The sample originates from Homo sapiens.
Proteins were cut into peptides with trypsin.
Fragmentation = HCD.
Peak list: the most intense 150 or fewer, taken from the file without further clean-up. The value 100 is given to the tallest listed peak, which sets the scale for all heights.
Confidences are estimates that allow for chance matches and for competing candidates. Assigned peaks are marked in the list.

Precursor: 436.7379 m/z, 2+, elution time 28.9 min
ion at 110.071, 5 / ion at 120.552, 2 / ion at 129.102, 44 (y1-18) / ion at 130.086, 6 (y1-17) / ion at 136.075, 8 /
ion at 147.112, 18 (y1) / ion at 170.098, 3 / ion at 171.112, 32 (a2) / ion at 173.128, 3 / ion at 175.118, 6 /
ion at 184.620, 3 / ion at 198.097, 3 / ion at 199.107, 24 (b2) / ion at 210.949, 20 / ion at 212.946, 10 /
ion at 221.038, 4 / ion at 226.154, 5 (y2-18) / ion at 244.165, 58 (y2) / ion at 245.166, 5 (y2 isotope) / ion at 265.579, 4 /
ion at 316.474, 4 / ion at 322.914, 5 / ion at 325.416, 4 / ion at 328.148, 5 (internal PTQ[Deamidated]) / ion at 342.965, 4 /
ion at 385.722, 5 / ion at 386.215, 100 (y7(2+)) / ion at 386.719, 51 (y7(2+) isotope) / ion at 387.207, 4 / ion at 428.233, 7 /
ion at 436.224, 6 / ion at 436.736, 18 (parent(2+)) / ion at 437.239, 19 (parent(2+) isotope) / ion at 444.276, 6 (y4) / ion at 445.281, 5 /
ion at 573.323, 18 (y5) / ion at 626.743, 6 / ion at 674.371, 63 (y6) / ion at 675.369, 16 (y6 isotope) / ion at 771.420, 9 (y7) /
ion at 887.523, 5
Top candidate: TPTQ[Deamidated]SLPK
Confidence: 0.99
Not ruled out: none in contention
Precursor mass error: -4.4 ppm | Intensity explained: 80% | Cleavages seen: 6 of 7 | Residues whose order the peaks leave open: S5-L6